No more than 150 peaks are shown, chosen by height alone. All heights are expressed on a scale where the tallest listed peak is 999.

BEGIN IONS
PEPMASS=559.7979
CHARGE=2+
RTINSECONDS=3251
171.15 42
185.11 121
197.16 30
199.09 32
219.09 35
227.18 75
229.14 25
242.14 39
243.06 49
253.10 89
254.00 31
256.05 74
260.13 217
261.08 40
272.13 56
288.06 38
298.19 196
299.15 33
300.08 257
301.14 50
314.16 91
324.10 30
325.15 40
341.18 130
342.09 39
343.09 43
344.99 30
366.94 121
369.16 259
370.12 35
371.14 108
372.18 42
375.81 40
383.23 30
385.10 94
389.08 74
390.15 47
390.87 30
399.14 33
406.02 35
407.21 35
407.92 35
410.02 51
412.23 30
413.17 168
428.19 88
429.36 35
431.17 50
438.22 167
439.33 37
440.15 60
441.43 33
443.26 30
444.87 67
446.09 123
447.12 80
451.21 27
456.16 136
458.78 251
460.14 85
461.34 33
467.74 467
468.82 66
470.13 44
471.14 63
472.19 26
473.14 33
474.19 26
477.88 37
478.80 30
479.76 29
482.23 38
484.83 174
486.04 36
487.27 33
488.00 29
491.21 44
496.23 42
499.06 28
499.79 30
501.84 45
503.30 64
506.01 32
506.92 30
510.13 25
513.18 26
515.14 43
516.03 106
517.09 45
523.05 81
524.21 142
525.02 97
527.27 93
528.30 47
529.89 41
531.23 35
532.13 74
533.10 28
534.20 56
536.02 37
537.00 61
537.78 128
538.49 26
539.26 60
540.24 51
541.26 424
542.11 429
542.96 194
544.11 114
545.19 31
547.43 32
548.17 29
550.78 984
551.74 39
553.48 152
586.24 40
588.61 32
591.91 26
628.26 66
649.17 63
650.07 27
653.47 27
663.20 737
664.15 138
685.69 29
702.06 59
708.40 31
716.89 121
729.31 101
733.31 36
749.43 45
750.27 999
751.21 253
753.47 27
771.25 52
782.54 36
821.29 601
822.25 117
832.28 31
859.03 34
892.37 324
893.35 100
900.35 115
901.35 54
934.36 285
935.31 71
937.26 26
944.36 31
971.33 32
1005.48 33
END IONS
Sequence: IALASPDM[Dioxidation]IR 85%
Modified residues: dioxidation on M8; Molecular formula: C47H83N13O16S; Monoisotopic mass: 1117.5801 Da; Error: +1.0 ppm; Cleavages seen: 8 of 9; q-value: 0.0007; Source protein: DNA-directed RNA polymerase subunit beta' (rpoC, P0A8T8); Organism: Escherichia coli; Observed mass: 1117.581 Da
Peak identities: 185.11 (b2); 288.06 (y2); 298.19 (b3); 341.18 (a4); 369.16 (b4); 370.12 (b4 M+1); 428.19 (a5); 438.22 (b5-H2O); 439.33 (b5-H2O M+1); 451.21 (y3); 456.16 (b5); 467.74 (y8^2); 548.17 (y4-H2O); 550.78 (precursor-H2O^2); 663.20 (y5); 664.15 (y5 M+1); 750.27 (y6); 751.21 (y6 M+1); 821.29 (y7); 822.25 (y7 M+1); 934.36 (y8); 935.31 (y8 M+1); 944.36 (b9); 1005.48 (y9)

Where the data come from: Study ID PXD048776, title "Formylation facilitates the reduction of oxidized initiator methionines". Species of origin: Escherichia coli. Sample conditions: method: C18 nanoLC, Orbitrap Fusion Lumos, positive mode, DDA CID. The digesting enzyme was trypsin. Fragmentation mode: CID. Low-resolution MS/MS; allow 0.5 m/z on fragment masses.